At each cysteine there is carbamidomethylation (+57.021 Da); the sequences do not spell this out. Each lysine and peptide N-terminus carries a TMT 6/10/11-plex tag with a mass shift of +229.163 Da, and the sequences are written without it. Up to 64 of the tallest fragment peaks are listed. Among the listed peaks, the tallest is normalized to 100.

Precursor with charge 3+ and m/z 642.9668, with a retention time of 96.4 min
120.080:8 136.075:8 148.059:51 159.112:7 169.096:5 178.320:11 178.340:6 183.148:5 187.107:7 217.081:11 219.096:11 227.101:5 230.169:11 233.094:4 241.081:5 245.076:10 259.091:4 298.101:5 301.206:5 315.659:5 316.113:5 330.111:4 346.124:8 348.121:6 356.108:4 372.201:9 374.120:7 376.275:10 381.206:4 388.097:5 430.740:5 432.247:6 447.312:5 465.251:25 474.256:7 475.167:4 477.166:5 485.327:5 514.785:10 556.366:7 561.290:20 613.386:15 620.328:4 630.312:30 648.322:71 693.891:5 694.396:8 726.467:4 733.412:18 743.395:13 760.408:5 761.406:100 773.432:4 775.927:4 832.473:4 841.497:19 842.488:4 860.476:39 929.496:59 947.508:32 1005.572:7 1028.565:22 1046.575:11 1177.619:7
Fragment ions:
148.059	y1
159.112	internal VS-CO
169.096	internal VS-H2O
187.107	internal VS
217.081	internal ES
219.096	y2
230.169	tag ion
233.094	internal MT
241.081	internal EE-H2O
245.076	internal DE
259.091	internal EE
298.101	internal EEG-H2O
301.206	b1
316.113	internal EEG
330.111	internal MES-H2O
346.124	internal TDE
348.121	internal MES
356.108	internal DEE-H2O
374.120	internal DEE
432.247	b2
475.167	internal TDEE
477.166	internal MTDE
561.290	b3
620.328	a4
630.312	b4-H2O
648.322	b4
733.412	a5
743.395	b5-H2O
761.406	b5
860.476	b6
929.496	b7-H2O
947.508	b7
1028.565	b8-H2O
1046.575	b8
1177.619	b9
Peptide: AMESLVSVMTDEEGAE
P(correct): 0.99
Lower-ranked matches: -
Mods: only the fixed ones
Formula: C76[13C]4H132N17[15N]O32S2
Calculated monoisotopic mass: 1925.8801 Da
Precursor error: -0.8 ppm
Explained intensity: 74%
Bonds covered: 11 of 15
Neutral mass: 1925.879 Da
Stretches of unproven order: T10-G14

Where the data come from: organism=Homo sapiens. Proteolytic enzyme: trypsin. Tandem mass spectra were obtained on Orbitrap Fusion Lumos by means of HCD fragmentation.